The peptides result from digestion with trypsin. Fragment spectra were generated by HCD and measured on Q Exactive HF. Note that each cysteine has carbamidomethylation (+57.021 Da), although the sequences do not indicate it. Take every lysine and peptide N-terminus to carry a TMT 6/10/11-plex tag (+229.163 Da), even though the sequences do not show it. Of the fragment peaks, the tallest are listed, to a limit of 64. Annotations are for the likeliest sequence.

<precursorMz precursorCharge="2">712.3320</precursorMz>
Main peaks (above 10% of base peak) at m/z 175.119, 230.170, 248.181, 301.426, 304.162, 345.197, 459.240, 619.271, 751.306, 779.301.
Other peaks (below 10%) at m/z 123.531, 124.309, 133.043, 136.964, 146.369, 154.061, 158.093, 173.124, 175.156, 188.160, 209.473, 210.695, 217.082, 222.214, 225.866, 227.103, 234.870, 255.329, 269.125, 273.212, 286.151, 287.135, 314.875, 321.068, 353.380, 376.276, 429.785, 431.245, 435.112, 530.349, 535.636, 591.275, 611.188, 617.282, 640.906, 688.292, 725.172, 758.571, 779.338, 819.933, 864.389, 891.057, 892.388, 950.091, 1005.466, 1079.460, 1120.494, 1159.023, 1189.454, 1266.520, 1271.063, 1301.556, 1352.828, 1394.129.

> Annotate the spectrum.
- 175.119: y1 +R
- 304.162: y2 +E
- 1079.460: y8
- 345.197: b1 +D
- 459.240: b2 +N
- 619.271: b3 +C
- 779.301: b4 +C
- 892.388: b5 +I
- 1005.466: b6 +L
- 1120.494: b7 +D
- 158.093: y1-17
- 286.151: y2-18
- 287.135: y2-17
- 431.245: a2
- 591.275: a3
- 751.306: a4
- 864.389: a5
- 321.068: internal CC
- 435.112: internal NCC
- 133.043: immonium C(cam)
- 230.170: cleaved tag

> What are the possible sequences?
DNCCILDER (prob. 99%)

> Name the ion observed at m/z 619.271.
The identity of the m/z 619.271 peak is b3: the first 3 residues (DNC), charge 1+.

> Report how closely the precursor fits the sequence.
The deviation from the calculated m/z of 712.3290 is +4.2 ppm.